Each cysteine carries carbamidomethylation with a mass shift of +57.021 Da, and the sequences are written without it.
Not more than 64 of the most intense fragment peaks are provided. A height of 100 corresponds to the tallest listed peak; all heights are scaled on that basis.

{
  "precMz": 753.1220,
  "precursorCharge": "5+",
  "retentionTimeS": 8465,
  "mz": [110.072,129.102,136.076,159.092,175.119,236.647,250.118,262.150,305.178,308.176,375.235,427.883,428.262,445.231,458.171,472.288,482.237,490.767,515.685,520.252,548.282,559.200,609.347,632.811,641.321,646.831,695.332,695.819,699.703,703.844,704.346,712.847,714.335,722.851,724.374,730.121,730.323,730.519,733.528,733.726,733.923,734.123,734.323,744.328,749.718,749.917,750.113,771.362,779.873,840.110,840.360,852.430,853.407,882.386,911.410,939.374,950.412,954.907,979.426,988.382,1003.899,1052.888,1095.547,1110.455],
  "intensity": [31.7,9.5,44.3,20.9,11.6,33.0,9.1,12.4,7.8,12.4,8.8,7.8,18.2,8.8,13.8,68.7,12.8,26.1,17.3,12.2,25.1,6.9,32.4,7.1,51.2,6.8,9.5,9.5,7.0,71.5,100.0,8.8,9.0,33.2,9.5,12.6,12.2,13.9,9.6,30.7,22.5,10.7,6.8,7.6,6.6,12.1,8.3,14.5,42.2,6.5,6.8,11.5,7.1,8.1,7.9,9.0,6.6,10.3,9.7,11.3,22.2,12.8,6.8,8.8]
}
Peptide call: IGHHS(ph)TSDDSSAYRS(ph)VDEVNYWDKQDHPISR, probability 0.15; or IGHHS(ph)TSDDSS(ph)AYRSVDEVNYWDKQDHPISR, probability 0.10; or IGHHSTS(ph)DDSSAYRS(ph)VDEVNYWDKQDHPISR, probability 0.10; or IGHHSTS(ph)DDSS(ph)AYRSVDEVNYWDKQDHPISR, probability 0.10
Localization is not certain.
Peak identities, assuming the first:
175.119,y1 +R
262.150,y2 +S
375.235,y3 +I
472.288,y4 +P
236.647,y4++
609.347,y5 +H
305.178,y5++
724.374,y6 +D
852.430,y7 +Q
490.767,y8++ +K
1095.547,y9 +D
548.282,y9++
641.321,y10++ +W
427.883,y10+++
722.851,y11++ +Y
482.237,y11+++
779.873,y12++ +N
520.252,y12+++
911.410,y22+++
445.231,b4
458.171,b8++
515.685,b9++ +D
559.200,b10++ +S
1052.888,b18++
632.811,y10-NH3++
714.335,y11-NH3++
771.362,y12-NH3++
939.374,b17-H3PO4++
1003.899,b18-H3PO4++
1110.455,b20-H3PO4++
733.528,parent-H3PO4^5
749.718,parent-NH3^5
110.072,imm. H
136.076,imm. Y
159.092,imm. W
733.726,parent-H3PO4^5 iso1
733.923,parent-H3PO4^5 iso2
734.123,parent-H3PO4^5 iso3
749.917,parent-NH3^5 iso1
750.113,parent-NH3^5 iso2

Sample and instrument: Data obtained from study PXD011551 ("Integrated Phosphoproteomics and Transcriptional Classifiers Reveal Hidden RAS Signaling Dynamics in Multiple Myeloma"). In terms of species, the sample is from Homo sapiens. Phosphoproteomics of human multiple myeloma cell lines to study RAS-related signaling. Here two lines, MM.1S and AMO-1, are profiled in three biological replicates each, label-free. Sample details: health: multiple myeloma; strain: MM.1S; extract: phosphopeptide enrichment (Fe3+-IMAC). Enzyme used for proteolysis: trypsin. The measurements used Q Exactive Plus as the mass spectrometer and HCD for fragmentation.